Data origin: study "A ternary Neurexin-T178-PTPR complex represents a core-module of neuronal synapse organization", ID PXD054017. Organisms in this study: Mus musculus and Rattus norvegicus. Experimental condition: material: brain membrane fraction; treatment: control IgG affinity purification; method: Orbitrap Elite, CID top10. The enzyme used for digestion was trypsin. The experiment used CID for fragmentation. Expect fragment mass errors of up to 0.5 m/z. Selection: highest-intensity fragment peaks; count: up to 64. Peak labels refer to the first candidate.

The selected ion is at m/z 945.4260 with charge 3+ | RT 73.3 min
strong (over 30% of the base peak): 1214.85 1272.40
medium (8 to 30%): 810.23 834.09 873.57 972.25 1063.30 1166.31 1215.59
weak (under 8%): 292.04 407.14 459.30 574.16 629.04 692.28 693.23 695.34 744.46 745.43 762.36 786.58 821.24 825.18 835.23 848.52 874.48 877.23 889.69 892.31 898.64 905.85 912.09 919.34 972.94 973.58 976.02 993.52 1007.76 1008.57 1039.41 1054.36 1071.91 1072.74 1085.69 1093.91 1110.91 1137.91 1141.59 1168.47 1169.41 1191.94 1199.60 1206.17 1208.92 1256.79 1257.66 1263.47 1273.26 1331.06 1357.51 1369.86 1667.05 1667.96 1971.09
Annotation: 459.30 = y3 | 744.46 = y6 | 873.57 = y7 | 1085.69 = y9 | 1199.60 = y10 | 1256.79 = y11 | 629.04 = y11^2+ | 1369.86 = y12 | 1667.05 = y15 | 834.09 = y15^2+ | 898.64 = y16^2+ | 972.25 = y17^2+ | 1007.76 = y18^2+ | 1166.31 = y21^2+ | 1214.85 = y22^2+ | 810.23 = y22^3+ | 1272.40 = y23^2+ | 292.04 = b2 | 407.14 = b3 | 692.28 = b6 | 821.24 = b7 | 892.31 = b8 | 1039.41 = b9 | 1168.47 = b10 | 889.69 = y16-18^2+ | 1063.30 = y19-18^2+ | 693.23 = b6 isotope | 745.43 = y6 isotope | 874.48 = y7 isotope | 1169.41 = b10 isotope | 1257.66 = y11 isotope | 1667.96 = y15 isotope
Candidate: MC(cam)DPGMT(fo)AFEPEALGNLVEGLDFHR
ID confidence: highly likely
Mods: carbamidomethylation on C2 and formylation on T7; Chemical formula: C122H184N32O40S3; Mass error: +1.8 ppm; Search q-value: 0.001; Measured neutral mass: 2833.256 Da; Order not shown by the fragments: M1-C2, G5-M6, P11-A13, L17-V18, G20-D22, F23-R25